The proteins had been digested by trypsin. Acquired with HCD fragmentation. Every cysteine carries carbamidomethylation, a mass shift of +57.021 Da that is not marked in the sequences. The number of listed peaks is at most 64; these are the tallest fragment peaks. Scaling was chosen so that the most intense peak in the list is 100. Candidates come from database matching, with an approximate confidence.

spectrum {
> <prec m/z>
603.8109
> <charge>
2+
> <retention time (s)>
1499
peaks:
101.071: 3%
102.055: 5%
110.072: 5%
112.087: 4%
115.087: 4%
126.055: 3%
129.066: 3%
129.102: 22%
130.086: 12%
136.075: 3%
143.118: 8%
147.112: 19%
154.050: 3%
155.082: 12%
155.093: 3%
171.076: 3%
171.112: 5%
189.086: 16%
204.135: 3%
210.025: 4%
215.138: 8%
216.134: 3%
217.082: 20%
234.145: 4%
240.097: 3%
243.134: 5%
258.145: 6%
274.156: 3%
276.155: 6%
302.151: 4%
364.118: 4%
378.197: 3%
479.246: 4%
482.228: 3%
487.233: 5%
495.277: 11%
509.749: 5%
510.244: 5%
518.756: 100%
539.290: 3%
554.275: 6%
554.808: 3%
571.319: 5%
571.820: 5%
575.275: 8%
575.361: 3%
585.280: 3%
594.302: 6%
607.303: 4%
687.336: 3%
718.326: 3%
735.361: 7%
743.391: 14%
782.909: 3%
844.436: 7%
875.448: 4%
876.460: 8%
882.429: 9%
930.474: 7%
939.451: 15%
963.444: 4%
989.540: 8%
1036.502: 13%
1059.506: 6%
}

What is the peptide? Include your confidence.
VAPGFQQTSGSK (prob. 0.99)

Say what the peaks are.
101.071 = immonium Q | 129.102 = y1-H2O | 130.086 = y1-NH3 | 143.118 = a2 | 147.112 = y1 | 155.082 = PG internal | 171.076 = TS-H2O internal | 171.112 = b2 | 189.086 = TS internal | 216.134 = y2-H2O | 234.145 = y2 | 302.151 = PGF internal | 378.197 = y4 | 479.246 = y5 | 509.749 = y10-H2O^2 | 510.244 = y10-NH3^2 | 518.756 = y10^2 | 554.275 = y11^2 | 607.303 = y6 | 735.361 = y7 | 882.429 = y8 | 939.451 = y9 | 1036.502 = y10